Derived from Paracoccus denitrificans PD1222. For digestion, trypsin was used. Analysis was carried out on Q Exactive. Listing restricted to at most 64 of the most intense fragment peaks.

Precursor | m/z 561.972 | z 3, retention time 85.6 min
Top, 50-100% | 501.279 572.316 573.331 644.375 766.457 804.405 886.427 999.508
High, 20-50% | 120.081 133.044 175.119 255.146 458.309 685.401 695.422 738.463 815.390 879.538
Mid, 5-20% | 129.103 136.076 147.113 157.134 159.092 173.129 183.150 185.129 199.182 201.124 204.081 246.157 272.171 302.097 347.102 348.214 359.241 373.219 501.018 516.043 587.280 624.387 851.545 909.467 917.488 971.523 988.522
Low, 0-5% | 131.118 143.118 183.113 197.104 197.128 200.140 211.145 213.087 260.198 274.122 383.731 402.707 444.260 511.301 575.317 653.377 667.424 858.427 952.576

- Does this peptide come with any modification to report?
  Nope.

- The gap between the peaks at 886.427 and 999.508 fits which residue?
  Delta = 113.081; match: leucine or isoleucine (L/I) (residue mass 113.084).

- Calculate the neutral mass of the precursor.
  Evaluating 3 × (m/z − 1.00728) gives 1682.894 Da.

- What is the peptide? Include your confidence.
  1. DRVTDIDALIAGATPR - 99%

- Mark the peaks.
  175.119 y1+
255.146 y2-NH3+
272.171 y2+
373.219 y3+
444.260 y4+
501.279 y5+
572.316 y6+
587.280 b5+
685.401 y7+
815.390 b7+
858.427 a8+
886.427 b8+
971.523 a9+
999.508 b9+
Looks chimeric with: GRPISIAAIC[Carbamidomethyl]ADVLAR (3+, m/z 561.65): y2+ 246.157, y3+ 359.241, y4+ 458.309, b5+ 511.301, b6+ 624.387, y6+ 644.375, b7+ 695.422, b8+ 766.457, y7+ 804.405, b9+ 879.538, y8+ 917.488, y9+ 988.522